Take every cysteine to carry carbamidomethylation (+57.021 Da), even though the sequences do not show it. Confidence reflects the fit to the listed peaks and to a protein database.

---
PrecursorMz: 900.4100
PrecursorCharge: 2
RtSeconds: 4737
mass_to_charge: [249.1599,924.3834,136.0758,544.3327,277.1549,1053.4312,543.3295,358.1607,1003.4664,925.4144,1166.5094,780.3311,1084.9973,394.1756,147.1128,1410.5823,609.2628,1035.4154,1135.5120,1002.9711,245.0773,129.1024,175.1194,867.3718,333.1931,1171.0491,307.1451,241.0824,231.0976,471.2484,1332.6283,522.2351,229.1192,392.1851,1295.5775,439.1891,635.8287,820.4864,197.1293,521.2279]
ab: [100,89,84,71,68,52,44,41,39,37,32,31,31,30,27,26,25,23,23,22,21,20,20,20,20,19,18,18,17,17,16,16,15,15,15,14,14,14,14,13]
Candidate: LYLDELEGSGNSGASCK
Confidence in the match: confident
Other contenders: none in contention
Modifications: only the fixed ones; Molecular formula: C74H118N20O30S; Calculated monoisotopic mass: 1798.8043 Da; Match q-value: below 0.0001; Order not shown by the fragments: L1-Y2, D4-E5, G10-N11, G13-A14
Peak assignments:
| m/z | ion |
|---|---|
| 129.1024 | y1-H2O |
| 136.0758 | imm. Y |
| 147.1128 | y1 |
| 229.1192 | int(LD) |
| 245.0773 | int(DE) |
| 249.1599 | a2 |
| 277.1549 | b2 |
| 307.1451 | y2 |
| 358.1607 | int(LDE) |
| 392.1851 | int(YLD) |
| 394.1756 | y3 |
| 471.2484 | int(LDEL) |
| 521.2279 | int(YLDE) |
| 522.2351 | y5 |
| 609.2628 | y6 |
| 780.3311 | y8 |
| 867.3718 | y9 |
| 924.3834 | y10 |
| 1035.4154 | y11-H2O |
| 1053.4312 | y11 |
| 1166.5094 | y12 |
| 1410.5823 | y14 |

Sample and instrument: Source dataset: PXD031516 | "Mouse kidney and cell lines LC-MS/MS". The analysed material came from Mus musculus. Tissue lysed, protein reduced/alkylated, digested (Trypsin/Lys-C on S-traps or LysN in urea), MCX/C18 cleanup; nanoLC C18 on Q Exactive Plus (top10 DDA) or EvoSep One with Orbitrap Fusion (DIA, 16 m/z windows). Sample conditions: genotype: wild type. Protease: trypsin. Precursor fragmentation: HCD.